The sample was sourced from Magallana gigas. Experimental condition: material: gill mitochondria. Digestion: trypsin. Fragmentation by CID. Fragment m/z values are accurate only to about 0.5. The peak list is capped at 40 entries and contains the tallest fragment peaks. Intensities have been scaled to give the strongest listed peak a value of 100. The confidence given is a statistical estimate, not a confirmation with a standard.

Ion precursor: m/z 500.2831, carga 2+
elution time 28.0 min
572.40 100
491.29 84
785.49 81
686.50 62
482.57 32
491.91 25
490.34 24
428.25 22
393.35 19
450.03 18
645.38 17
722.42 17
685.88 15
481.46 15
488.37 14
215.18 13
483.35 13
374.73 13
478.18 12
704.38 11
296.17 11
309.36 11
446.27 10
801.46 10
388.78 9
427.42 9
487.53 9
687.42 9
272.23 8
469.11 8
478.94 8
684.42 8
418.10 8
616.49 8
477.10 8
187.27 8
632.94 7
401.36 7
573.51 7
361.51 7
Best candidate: LTVNPNSVR
How sure: 98%
Molecular formula: C42H74N14O14; Calculated monoisotopic mass: 998.5509 Da; Mass error: +0.8 ppm; Bonds covered: 3 of 8; Order not fixed by the main ion series: L1-T2, P5-R9
Annotation: 187.27 -> a2, 215.18 -> b2, 296.17 -> b3-H2O, 393.35 -> y7²⁺, 428.25 -> b4, 491.29 -> parent-H2O²⁺, 572.40 -> y5, 573.51 -> y5 iso1, 686.50 -> y6, 687.42 -> y6 iso1, 785.49 -> y7